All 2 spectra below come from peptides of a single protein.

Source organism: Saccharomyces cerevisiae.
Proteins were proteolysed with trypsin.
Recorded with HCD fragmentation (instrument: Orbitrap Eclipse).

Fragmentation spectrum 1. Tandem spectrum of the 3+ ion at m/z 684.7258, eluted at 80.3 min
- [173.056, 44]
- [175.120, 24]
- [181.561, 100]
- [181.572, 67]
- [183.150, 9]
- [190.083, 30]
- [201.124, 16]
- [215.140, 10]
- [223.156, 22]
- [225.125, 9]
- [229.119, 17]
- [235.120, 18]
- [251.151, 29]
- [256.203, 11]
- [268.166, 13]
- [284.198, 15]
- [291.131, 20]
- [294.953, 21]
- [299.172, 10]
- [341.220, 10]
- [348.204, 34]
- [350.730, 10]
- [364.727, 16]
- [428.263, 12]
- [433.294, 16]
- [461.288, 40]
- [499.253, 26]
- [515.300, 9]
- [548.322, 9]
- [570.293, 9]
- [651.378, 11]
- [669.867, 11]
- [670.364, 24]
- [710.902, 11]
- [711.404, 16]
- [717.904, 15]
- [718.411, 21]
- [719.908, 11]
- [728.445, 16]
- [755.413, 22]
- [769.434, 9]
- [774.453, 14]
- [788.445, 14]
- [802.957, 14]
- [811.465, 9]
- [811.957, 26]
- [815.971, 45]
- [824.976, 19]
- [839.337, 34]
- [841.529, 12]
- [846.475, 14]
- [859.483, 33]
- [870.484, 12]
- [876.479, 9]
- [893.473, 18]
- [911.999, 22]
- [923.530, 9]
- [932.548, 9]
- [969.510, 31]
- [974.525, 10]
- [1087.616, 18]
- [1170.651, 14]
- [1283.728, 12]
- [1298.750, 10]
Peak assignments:
190.08 y2 +GN
291.13 y3 +T
755.41 y7
348.20 b3 +IPH
461.29 b4 +I
728.45 b6 +PK[+42.0106]
364.73 b6^2+
841.53 b7 +I
717.90 b12^2+
774.45 b13^2+ +L
824.98 b14^2+ +T
173.06 y2-17
815.97 b14-18^2+
923.53 b16-17^2+
183.15 a2
433.29 a4
718.41 b12^2+ iso1
Candidates, best first:
1) IPHIPK[+42.0106]IVELDHLTITGN - confident, 99%

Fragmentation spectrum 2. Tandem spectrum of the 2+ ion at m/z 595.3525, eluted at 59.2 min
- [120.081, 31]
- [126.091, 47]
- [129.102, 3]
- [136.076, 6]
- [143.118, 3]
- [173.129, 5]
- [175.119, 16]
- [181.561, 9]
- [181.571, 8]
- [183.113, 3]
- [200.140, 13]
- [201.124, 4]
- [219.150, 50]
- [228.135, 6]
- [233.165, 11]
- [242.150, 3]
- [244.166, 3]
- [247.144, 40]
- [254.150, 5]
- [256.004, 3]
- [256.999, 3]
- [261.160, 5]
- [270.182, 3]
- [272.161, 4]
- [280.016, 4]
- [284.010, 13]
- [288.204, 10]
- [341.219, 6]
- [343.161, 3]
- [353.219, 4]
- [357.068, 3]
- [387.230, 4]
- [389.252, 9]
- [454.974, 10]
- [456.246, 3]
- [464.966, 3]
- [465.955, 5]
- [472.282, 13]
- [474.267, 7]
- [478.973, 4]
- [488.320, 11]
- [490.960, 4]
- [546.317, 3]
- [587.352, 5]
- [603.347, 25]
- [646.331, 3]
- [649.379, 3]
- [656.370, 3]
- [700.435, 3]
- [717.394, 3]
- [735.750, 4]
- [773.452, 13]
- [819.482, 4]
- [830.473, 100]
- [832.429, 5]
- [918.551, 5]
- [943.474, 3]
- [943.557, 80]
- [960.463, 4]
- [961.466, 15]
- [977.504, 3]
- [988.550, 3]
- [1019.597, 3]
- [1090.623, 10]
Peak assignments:
175.12 y1 +R
288.20 y2 +L
389.25 y3 +T
488.32 y4 +V
603.35 y5 +D
773.45 y6 +K[+42.0106]
387.23 y6^2+
830.47 y7 +G
943.56 y8 +L
472.28 y8^2+
1090.62 y9 +F
247.14 b2 +VF
587.35 b5 +LGK[+42.0106]
219.15 a2
173.13 int(VT-28)
183.11 int(VT-18)
200.14 int(GK[+42.0106]-28)
201.12 int(VT)
228.14 int(GK[+42.0106])
233.17 int(FL-28)
261.16 int(FL)
341.22 int(LGK[+42.0106])
343.16 int(GK[+42.0106]D)
456.25 int(LGK[+42.0106]D)
120.08 immonium F
126.09 immonium K(ac)-17
143.12 immonium K(ac)
Candidates, best first:
1) VFLGK[+42.0106]DVTLR - confident, 99%

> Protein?
UTP--glucose-1-phosphate uridylyltransferase (UGP1, P32861).

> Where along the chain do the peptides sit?
IPHIPKIVELDHLTITGN (437-454), VFLGKDVTLR (455-464).

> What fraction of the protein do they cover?
Sequence coverage: 28/499 residues, 6%.